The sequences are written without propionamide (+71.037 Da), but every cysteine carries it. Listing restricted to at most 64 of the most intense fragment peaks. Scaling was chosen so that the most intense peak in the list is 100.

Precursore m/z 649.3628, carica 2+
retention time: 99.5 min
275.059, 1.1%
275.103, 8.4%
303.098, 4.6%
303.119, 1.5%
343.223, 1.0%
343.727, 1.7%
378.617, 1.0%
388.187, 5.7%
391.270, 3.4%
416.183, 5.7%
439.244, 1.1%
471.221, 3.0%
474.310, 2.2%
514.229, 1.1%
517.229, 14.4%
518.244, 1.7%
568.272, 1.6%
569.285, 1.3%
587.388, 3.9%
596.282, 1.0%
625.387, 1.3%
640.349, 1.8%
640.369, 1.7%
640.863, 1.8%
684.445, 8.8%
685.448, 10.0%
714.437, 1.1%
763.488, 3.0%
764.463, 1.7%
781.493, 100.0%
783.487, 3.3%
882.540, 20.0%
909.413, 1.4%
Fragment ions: nothing assigned
What it could be: no peptide assigned

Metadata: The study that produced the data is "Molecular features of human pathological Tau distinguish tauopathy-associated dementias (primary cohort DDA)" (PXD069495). Sample source (organism): Homo sapiens. Proteins were proteolysed with trypsin. Run on timsTOF Pro.